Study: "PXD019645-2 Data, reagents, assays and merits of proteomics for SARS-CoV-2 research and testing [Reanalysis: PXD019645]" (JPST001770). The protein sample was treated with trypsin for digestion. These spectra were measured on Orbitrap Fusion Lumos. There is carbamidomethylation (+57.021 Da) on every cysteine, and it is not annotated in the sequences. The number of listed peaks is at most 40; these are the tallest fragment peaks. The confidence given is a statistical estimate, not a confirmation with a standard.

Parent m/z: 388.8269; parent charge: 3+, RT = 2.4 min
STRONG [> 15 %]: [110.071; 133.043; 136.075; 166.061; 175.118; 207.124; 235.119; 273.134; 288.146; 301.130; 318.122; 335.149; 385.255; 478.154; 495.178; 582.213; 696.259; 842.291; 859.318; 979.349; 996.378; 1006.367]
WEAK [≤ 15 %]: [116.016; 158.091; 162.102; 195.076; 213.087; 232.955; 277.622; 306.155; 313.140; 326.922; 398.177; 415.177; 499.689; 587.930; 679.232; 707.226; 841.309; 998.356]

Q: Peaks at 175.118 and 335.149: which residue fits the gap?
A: The match is cysteine (C) with carbamidomethylation: gap 160.031, residue mass 160.031.

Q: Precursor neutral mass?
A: Multiplying (m/z − 1.00728) by 3 gives a neutral mass of 1163.459 Da.

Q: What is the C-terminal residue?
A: Residue: arginine (R).

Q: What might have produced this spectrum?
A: {"APHYNSCCR": "99%"}

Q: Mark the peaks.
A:
y6: 859.318
y2: 335.149
int(PH): 235.119
Imm-H: 110.071
y3: 495.178
y1: 175.118
y7: 996.378
y6-NH3: 842.291
Imm-Y: 136.075
y4: 582.213
y5: 696.259
y7-NH3: 979.349
int(HY-CO): 273.134
int(HY): 301.130
b3-H2O: 288.146
y2-NH3: 318.122
int(PH-CO): 207.124
Imm-C(cam): 133.043
y3-NH3: 478.154
b3: 306.155
y5-NH3: 679.232
y1-NH3: 158.091
y6-H2O: 841.309